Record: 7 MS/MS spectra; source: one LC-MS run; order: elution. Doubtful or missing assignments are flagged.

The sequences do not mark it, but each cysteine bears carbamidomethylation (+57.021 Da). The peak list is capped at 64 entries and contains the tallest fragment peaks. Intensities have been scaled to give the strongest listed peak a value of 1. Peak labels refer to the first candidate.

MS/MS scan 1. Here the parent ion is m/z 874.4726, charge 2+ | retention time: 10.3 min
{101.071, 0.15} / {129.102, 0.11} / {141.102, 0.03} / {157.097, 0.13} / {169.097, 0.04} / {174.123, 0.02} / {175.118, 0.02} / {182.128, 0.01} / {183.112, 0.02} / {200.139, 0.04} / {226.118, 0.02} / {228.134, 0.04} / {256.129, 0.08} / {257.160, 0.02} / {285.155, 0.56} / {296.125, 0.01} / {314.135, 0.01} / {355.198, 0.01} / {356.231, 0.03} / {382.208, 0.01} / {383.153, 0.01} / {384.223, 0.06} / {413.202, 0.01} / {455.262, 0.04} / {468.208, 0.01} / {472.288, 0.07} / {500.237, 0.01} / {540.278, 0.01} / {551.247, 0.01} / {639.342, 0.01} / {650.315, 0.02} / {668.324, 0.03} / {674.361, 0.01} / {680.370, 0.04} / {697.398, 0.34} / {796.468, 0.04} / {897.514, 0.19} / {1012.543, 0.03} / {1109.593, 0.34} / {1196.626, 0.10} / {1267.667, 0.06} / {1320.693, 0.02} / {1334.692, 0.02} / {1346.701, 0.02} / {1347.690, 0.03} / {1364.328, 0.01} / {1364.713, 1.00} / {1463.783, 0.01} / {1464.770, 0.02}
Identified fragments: 175.12 y1+ +R | 472.29 y4+ +PSL | 697.40 y6+ +PQ | 796.47 y7+ +V | 897.51 y8+ +T | 1012.54 y9+ +D | 1109.59 y10+ +P | 1196.63 y11+ +S | 1267.67 y12+ +A | 1364.71 y13+ +P | 1463.78 y14+ +V | 157.10 b2+ +GV | 285.16 b3+ +Q | 384.22 b4+ +V | 639.34 b7+ +PAS | 455.26 y4-NH3+ | 680.37 y6-NH3+ | 1346.70 y13-H2O+ | 1347.69 y13-NH3+ | 129.10 a2+ | 257.16 a3+ | 356.23 a4+ | 141.10 internal-PA-CO | 169.10 internal-PA | 200.14 internal-VQ-CO | 226.12 internal-PQ | 228.13 internal-VQ | 256.13 internal-PAS | 296.13 internal-PDT-H2O | 314.14 internal-PDT | 355.20 internal-VPAS | 413.20 internal-PDTV | 468.21 internal-PASPD | 101.07 Imm-Q
Match: GVQVPASPDTVPQPSLR, 99%
Modifications: none
Matched intensity: 94%
Measured neutral mass: 1746.931 Da

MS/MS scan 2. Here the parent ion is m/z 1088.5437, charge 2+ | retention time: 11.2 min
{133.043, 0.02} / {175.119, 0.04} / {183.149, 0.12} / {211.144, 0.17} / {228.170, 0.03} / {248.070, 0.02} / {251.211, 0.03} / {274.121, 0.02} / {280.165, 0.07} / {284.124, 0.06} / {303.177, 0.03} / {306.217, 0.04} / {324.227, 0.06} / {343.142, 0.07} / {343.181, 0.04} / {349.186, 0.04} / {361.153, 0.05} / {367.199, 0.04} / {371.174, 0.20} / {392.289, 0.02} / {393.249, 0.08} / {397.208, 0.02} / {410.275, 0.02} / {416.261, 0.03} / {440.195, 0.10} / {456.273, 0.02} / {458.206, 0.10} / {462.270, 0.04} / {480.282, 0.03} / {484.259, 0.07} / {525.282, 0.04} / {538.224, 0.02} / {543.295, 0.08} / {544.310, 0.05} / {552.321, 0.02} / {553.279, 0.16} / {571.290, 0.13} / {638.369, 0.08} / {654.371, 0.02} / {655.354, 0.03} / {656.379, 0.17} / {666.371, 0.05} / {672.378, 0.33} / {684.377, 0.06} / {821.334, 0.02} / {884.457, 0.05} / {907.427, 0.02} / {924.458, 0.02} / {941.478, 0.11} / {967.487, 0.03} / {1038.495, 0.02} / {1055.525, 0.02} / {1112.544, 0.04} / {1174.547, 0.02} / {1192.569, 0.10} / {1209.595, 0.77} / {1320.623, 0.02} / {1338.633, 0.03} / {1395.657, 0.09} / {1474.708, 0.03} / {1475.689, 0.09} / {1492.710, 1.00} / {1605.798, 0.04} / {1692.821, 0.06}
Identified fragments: 175.12 y1+ +R | 303.18 y2+ +Q | 416.26 y3+ +L | 672.38 y5+ +QQ | 884.46 y7+ +PD | 941.48 y8+ +G | 1055.53 y9+ +N | 1112.54 y10+ +G | 1209.60 y11+ +P | 1338.63 y12+ +E | 1395.66 y13+ +G | 1492.71 y14+ +P | 1605.80 y15+ +L | 1692.82 y16+ +S | 211.14 b2+ +LP | 324.23 b3+ +L | 484.26 b4+ +C | 571.29 b5+ +S | 684.38 b6+ +L | 967.49 b9+ +PGE | 655.35 y5-NH3+ | 924.46 y8-NH3+ | 1038.50 y9-NH3+ | 1192.57 y11-NH3+ | 1320.62 y12-H2O+ | 1474.71 y14-H2O+ | 1475.69 y14-NH3+ | 306.22 b3-H2O+ | 553.28 b5-H2O+ | 183.15 a2+ | 543.30 a5+ | 656.38 a6+ | 248.07 internal-CS | 274.12 internal-LC | 284.12 internal-PGE | 343.14 internal-LCS-H2O | 361.15 internal-LCS | 371.17 internal-PLC | 397.21 internal-LPGE | 458.21 internal-PLCS | 538.22 internal-PGNGPD | 133.04 Imm-C(cam)
Match: LPLCSLPGEPGNGPDQQLQR, 99%
Modifications: only the fixed ones
Matched intensity: 84%
Measured neutral mass: 2175.073 Da

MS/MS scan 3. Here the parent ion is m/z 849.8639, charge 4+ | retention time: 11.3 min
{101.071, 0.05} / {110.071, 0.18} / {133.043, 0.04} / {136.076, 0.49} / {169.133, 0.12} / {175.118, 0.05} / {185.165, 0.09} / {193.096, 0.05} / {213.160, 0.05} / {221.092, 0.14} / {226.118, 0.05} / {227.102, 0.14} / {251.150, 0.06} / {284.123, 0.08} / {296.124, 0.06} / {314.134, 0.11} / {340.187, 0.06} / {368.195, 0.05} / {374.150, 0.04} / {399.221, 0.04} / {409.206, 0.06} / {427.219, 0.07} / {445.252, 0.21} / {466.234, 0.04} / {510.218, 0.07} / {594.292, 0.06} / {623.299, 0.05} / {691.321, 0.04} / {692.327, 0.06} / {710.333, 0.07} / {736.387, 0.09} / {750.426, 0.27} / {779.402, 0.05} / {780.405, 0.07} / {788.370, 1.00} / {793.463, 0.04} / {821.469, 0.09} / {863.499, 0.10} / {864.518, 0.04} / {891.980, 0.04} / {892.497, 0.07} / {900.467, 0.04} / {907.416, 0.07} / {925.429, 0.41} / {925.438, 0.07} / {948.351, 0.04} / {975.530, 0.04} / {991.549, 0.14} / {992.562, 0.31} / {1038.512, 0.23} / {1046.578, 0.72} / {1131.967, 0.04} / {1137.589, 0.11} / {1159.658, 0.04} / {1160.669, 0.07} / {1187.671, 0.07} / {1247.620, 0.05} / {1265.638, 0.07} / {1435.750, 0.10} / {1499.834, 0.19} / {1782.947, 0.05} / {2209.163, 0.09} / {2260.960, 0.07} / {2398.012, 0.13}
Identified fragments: 175.12 y1+ +R | 445.25 y4+ +AAQ | 691.32 y6+ +MD | 788.37 y7+ +P | 925.43 y8+ +H | 1038.51 y9+ +L | 1137.59 y10+ +V | 1265.64 y11+ +Q | 1435.75 y13+ +GL | 2260.96 y20+ | 2398.01 y21+ +H | 221.09 b2+ +YG | 907.42 y8-H2O+ | 1247.62 y11-H2O+ | 193.10 a2+ | 185.17 internal-VL-CO | 213.16 internal-VL | 251.15 internal-LH | 374.15 internal-NCV | 101.07 Imm-Q | 110.07 Imm-H | 133.04 Imm-C(cam) | 136.08 Imm-Y
Match: YGENCVYLHGDSCDMCGLQVLHPMDAAQR, 90%
Modifications: only the fixed ones
Matched intensity: 48%
Measured neutral mass: 3395.426 Da

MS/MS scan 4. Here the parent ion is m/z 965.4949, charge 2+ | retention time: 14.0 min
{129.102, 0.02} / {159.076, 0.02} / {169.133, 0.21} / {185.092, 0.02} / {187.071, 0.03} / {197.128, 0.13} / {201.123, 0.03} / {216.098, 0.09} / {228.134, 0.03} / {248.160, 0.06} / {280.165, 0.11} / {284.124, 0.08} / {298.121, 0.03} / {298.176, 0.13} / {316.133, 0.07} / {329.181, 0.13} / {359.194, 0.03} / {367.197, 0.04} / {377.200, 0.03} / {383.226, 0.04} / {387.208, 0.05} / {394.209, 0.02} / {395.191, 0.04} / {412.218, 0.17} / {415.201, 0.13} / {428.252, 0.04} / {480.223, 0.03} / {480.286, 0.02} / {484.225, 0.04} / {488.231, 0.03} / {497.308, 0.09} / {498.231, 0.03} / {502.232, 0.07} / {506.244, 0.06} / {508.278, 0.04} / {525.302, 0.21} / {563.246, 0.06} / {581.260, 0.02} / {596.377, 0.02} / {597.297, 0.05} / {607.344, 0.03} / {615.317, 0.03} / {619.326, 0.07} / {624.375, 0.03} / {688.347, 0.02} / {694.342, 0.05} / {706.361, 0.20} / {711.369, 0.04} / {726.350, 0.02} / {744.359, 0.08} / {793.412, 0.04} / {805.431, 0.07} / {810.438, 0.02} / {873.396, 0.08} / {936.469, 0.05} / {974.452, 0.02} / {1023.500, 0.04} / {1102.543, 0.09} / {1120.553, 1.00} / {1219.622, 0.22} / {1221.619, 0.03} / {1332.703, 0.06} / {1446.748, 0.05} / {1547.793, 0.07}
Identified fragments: 248.16 y2+ +TK | 377.20 y3+ +E | 506.24 y4+ +E | 619.33 y5+ +L | 706.36 y6+ +S | 805.43 y7+ +V | 936.47 y8+ +M | 1023.50 y9+ +S | 1120.55 y10+ +P | 1219.62 y11+ +V | 1332.70 y12+ +L | 1446.75 y13+ +N | 1547.79 y14+ +T | 187.07 b2+ +GE | 284.12 b3+ +P | 711.37 b7+ | 810.44 b8+ +V | 129.10 y1-H2O+ | 359.19 y3-H2O+ | 488.23 y4-H2O+ | 688.35 y6-H2O+ | 1102.54 y10-H2O+ | 581.26 b6-NH3+ | 694.34 b7-NH3+ | 793.41 b8-NH3+ | 159.08 a2+ | 169.13 internal-PV-CO | 185.09 internal-PS | 197.13 internal-PV | 201.12 internal-VT | 216.10 internal-TN | 228.13 internal-NL | 280.17 internal-PVT-H2O | 298.12 internal-PSM-H2O | 298.18 internal-PVT | 316.13 internal-PSM | 329.18 internal-TNL | 412.22 internal-PVTN | 415.20 internal-VPSM | 428.25 internal-VTNL | 502.23 internal-PSMVS | 525.30 internal-PVTNL | 615.32 internal-PSMVSL
Match: GEPVTNLVPSMVSLEETK, 99%
Modifications: none
Matched intensity: 82%
Measured neutral mass: 1928.975 Da

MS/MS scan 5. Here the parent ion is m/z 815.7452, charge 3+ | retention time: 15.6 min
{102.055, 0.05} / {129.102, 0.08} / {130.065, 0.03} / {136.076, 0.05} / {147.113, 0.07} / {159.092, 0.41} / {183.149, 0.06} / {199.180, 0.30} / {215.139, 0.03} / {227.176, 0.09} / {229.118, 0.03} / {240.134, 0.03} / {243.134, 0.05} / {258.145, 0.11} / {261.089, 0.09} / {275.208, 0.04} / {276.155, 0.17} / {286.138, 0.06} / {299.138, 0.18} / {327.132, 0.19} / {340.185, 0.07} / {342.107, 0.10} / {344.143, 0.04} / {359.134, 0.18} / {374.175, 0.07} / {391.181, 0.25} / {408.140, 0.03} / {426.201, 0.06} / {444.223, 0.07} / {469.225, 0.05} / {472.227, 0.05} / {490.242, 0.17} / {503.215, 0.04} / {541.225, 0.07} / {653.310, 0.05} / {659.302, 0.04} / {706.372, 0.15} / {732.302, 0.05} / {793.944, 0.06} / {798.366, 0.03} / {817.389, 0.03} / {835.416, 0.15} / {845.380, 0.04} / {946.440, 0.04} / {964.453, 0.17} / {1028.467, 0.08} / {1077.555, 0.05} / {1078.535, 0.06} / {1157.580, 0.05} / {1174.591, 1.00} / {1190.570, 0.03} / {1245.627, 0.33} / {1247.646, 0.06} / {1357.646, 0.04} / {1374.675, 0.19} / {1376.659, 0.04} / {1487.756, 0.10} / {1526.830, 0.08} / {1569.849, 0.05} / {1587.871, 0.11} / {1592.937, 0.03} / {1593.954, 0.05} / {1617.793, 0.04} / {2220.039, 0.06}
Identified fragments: 147.11 y1+ +K | 275.21 y2+ +K | 706.37 y6+ | 835.42 y7+ +E | 964.45 y8+ +E | 1077.56 y9+ +L | 1174.59 y10+ +P | 1245.63 y11+ +A | 1374.68 y12+ +E | 1487.76 y13+ +L | 227.18 b2+ +LL | 129.10 y1-H2O+ | 946.44 y8-H2O+ | 1157.58 y10-NH3+ | 1357.65 y12-NH3+ | 199.18 a2+ | 215.14 internal-EL-CO | 229.12 internal-DI | 243.13 internal-EL | 261.09 internal-ME | 286.14 internal-GDI | 340.19 internal-PLE | 359.13 internal-WGD | 374.18 internal-IME | 469.23 internal-PLEE | 503.22 internal-MELE | 102.06 Imm-E | 159.09 Imm-W
Match: LLWGDIMELEAPLEESESQKK, 99%
Modifications: none
Matched intensity: 60%
Measured neutral mass: 2444.214 Da

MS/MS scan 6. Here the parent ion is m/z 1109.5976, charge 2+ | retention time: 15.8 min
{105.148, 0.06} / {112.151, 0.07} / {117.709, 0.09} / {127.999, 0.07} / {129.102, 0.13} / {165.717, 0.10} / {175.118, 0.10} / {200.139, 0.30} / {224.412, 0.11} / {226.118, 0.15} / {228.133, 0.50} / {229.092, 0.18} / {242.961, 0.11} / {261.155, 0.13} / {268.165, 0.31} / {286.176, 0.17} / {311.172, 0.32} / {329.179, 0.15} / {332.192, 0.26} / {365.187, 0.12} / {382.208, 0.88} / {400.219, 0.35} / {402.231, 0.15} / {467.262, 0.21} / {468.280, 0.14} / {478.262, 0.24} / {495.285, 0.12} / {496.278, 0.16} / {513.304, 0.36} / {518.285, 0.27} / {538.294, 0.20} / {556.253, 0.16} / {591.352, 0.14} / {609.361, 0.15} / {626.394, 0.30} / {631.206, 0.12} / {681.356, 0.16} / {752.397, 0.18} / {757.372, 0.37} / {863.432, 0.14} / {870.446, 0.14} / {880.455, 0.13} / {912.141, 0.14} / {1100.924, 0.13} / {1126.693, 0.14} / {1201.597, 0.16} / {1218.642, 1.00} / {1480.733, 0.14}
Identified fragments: 261.16 y2+ +NK | 332.19 y3+ +A | 518.29 y5+ +SV | 681.36 y6+ +Y | 752.40 y7+ +A | 880.46 y8+ +Q | 1218.64 y12+ | 228.13 b2+ +NL | 329.18 b3+ +T | 400.22 b4+ +A | 513.30 b5+ +L | 626.39 b6+ +L | 129.10 y1-H2O+ | 863.43 y8-NH3+ | 311.17 b3-H2O+ | 382.21 b4-H2O+ | 495.29 b5-H2O+ | 496.28 b5-NH3+ | 609.36 b6-NH3+ | 200.14 a2+ | 226.12 internal-PGA | 268.17 internal-LTA-H2O | 286.18 internal-LTA | 467.26 internal-PGALQ | 538.29 internal-PGALQA
Match: NLTALLLTCPGALQAYSVANK, 80% or NLTALLLTCPGAIQAYSVANK, 20%
Leucine and isoleucine cannot be told apart here.
Measured neutral mass: 2217.181 Da

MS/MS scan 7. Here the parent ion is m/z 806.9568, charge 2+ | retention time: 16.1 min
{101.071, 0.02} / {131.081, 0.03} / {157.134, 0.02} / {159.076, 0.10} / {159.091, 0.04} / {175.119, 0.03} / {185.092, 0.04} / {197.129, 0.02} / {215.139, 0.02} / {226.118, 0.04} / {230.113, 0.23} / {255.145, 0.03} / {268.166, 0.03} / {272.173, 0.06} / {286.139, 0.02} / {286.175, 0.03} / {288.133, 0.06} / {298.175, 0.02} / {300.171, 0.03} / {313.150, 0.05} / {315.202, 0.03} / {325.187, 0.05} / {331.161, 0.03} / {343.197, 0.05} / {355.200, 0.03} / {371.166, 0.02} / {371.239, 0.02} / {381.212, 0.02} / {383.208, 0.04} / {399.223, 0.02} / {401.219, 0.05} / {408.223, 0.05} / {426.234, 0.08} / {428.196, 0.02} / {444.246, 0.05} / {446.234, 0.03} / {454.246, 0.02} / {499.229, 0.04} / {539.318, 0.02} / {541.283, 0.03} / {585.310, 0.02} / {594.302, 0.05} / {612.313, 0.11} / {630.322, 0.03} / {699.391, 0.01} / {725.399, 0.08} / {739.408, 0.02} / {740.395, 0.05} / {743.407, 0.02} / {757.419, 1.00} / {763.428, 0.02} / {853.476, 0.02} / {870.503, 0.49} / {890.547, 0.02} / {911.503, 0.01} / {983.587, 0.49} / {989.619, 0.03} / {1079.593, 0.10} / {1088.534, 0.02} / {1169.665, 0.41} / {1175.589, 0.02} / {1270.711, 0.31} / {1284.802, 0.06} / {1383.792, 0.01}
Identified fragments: 175.12 y1+ +R | 272.17 y2+ +P | 446.23 y4+ +SS | 757.42 y7+ +PTL | 870.50 y8+ +I | 983.59 y9+ +L | 1169.67 y10+ +W | 1270.71 y11+ +T | 1383.79 y12+ +L | 159.08 b2+ +SA | 230.11 b3+ +A | 343.20 b4+ +L | 444.25 b5+ +T | 630.32 b6+ +W | 743.41 b7+ +L | 255.15 y2-NH3+ | 739.41 y7-H2O+ | 740.40 y7-NH3+ | 853.48 y8-NH3+ | 325.19 b4-H2O+ | 426.23 b5-H2O+ | 612.31 b6-H2O+ | 725.40 b7-H2O+ | 131.08 a2+ | 315.20 a4+ | 185.09 internal-SP | 197.13 internal-LT-H2O | 215.14 internal-LT | 268.17 internal-ALT-H2O | 286.18 internal-ALT | 288.13 internal-TW | 300.17 internal-WL | 383.21 internal-LTW-H2O | 399.22 internal-PTLS | 401.22 internal-LTW | 159.09 Imm-W
Match: SAALTWLIPTLSSPR, 99%
Modifications: none
Matched intensity: 84%
Measured neutral mass: 1611.899 Da

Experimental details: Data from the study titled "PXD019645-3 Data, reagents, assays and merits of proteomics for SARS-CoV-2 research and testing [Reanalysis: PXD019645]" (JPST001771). Conditions of this sample: material: cells. The enzyme used for digestion was trypsin. Mass spectrometer: Orbitrap Fusion Lumos.